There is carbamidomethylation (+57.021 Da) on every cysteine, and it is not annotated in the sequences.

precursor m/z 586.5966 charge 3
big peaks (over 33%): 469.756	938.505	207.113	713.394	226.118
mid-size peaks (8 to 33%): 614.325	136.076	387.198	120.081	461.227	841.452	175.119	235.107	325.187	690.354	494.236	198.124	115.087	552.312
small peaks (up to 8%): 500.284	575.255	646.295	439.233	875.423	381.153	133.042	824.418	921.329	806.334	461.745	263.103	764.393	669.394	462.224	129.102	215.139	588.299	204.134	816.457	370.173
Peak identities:
204.134	y2 +GK
461.227	y4 +PC
575.255	y5 +N
646.295	y6 +A
806.334	y7 +C
381.153	b3 +NEH
494.236	b4 +L
690.354	b6 +PV
129.102	y1-18
120.081	imm. F
133.042	imm. C(cam)
Shortlist: {"NEHLPVFDCANPCGK": "probable"}
Calculated monoisotopic mass: 1756.7661 Da
Precursor mass error: +1.0 ppm
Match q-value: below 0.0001
Neutral mass: 1756.768 Da
Probable second peptide in the scan: AYPQVNIPDR (2+, m/z 586.81): y1 175.119, b2 235.107, y3 387.198, y4 500.284, y5 614.325, y6 713.394, y7 841.452, y8 938.505

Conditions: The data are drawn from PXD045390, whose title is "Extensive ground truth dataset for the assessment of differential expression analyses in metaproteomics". Cleaved with trypsin. Mass spectrometer: Orbitrap Exploris 480. Fragmentation method: HCD.